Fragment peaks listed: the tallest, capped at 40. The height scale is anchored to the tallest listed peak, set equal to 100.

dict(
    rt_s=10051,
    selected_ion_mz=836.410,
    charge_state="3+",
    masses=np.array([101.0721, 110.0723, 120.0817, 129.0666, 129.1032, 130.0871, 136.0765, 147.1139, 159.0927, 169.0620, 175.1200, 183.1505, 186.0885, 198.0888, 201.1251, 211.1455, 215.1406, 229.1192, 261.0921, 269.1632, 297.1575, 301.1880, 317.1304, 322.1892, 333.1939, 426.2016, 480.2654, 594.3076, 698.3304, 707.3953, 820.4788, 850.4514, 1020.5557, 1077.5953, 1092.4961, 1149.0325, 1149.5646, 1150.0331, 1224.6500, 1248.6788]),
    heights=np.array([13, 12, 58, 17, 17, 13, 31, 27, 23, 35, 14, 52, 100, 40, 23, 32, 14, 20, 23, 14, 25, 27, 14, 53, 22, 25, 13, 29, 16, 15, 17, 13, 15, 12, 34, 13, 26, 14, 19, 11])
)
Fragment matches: 120.0817 (imm F), 175.1200 (y(1)), 183.1505 (a(2)), 211.1455 (b(2)), 322.1892 (y(2)), 698.3304 (y(5)), 1092.4961 (y(18)^2), 1149.0325 (y(19)^2)
Best hit: IPISSLSEPFNITC(cam)IDFNDFR with a sodium ion in place of a proton (+21.982 Da); the site is not settled, tentative, 40% / another sequence or form, tentative, 60%
Measured neutral mass: 2506.208 Da

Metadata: The sample was taken from Candida albicans. Experimental condition: material: isolated mitochondria; extract: FASP trypsin digest. Proteolysis: trypsin. Note that the data were acquired on LTQ Orbitrap Elite with HCD fragmentation.